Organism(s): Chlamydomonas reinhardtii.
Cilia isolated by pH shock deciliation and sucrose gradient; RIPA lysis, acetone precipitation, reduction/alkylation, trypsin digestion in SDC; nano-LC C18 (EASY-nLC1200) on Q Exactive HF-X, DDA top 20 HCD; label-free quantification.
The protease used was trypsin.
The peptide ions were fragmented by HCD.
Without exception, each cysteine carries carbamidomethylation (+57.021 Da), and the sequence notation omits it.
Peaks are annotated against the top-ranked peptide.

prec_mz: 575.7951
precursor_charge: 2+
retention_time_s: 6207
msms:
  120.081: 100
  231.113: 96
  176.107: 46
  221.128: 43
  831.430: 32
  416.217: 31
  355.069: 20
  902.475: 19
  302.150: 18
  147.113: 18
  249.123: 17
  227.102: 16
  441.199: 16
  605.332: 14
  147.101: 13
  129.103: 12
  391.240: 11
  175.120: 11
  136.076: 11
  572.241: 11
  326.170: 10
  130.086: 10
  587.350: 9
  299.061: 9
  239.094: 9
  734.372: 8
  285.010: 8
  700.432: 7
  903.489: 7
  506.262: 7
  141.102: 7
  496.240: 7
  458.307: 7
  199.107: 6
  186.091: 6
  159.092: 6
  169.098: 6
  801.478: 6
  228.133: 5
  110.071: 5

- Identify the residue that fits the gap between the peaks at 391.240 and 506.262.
  Observed difference: 115.022. Matching residue: aspartate (D). Residue mass: 115.027.

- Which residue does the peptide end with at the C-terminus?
  Lysine, i.e. K.

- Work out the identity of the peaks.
  147.113 y1 +K
391.240 y3 +ML
506.262 y4 +D
605.332 y5 +V
734.372 y6 +E
831.430 y7 +P
416.217 y7^2
902.475 y8 +A
249.123 b2 +FT
129.103 y1-18
130.086 y1-17
231.113 b2-18
302.150 b3-18
221.128 a2
141.102 internal AP-28
169.098 internal AP
199.107 internal PE-28
227.102 internal PE
326.170 internal PEV
441.199 internal PEVD
572.241 internal PEVDM
120.081 imm(F)

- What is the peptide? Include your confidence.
  FTAPEVDMLK
Confidence: 0.99
Another precursor seems to contribute: FTTTLELAVR (2+, m/z 575.83): y1 175.120, y4 458.307, y5 587.350, y6 700.432, y7 801.478